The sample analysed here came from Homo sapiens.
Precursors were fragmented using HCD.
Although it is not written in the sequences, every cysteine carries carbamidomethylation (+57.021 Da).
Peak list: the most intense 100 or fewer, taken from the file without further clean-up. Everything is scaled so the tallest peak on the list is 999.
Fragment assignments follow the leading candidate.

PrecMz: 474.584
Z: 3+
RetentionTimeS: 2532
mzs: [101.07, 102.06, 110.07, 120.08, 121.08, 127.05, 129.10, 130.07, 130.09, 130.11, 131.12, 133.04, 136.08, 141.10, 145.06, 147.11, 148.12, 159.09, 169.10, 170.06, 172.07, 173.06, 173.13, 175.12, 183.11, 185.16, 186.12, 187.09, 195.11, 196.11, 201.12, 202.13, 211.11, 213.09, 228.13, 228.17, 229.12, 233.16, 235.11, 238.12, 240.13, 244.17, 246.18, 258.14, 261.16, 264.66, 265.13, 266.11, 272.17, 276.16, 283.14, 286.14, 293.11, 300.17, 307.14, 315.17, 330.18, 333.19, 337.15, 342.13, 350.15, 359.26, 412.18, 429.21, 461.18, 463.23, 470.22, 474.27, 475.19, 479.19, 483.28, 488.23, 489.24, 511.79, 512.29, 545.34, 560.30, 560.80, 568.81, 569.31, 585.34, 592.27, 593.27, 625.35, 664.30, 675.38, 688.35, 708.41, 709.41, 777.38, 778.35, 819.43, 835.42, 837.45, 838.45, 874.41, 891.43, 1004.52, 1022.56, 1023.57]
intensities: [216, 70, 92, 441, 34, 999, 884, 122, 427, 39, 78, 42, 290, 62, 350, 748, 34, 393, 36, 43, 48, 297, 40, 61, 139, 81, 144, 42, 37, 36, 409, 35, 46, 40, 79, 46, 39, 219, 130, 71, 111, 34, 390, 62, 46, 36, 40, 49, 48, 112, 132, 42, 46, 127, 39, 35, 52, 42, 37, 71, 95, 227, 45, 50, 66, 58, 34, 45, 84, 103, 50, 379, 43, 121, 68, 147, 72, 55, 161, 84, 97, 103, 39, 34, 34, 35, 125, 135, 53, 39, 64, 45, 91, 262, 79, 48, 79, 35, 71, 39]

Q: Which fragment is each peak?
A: 147.11 = y1, 246.18 = y2, 359.26 = y3, 545.34 = y4, 708.41 = y5, 837.45 = y6, 483.28 = y7++, 1022.56 = y8, 511.79 = y8++, 568.81 = y9++, 625.35 = y10++, 173.06 = b2, 286.14 = b3, 129.10 = y1-H2O, 130.09 = y1-NH3, 228.17 = y2-H2O, 264.66 = y4-NH3++, 560.30 = y9-NH3++, 145.06 = a2, 258.14 = a3, 315.17 = int(GKE), 429.21 = int(NGKE), 461.18 = int(EYW-H2O), 463.23 = int(YWL), 479.19 = int(EYW), 592.27 = int(EYWL), 102.06 = imm E, 136.08 = imm Y, 159.09 = imm W, 130.11 = y1-H2O iso1, 148.12 = y1 iso1, 512.29 = y8++ iso1, 560.80 = y9-NH3++ iso1, 569.31 = y9++ iso1, 593.27 = int(EYWL) iso1, 709.41 = y5 iso1, 838.45 = y6 iso1, 1023.57 = y8 iso1

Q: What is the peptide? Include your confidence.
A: {"GDLNGKEYWLVK": "very high"}

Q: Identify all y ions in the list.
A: y1, y2, y3, y4, y5, y6, y7, y8, y9 and y10.

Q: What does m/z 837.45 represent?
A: The ion y6 gives the peak at m/z 837.45; it corresponds to the last 6 residues (EYWLVK), charge 1+.

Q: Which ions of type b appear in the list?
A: b2 and b3.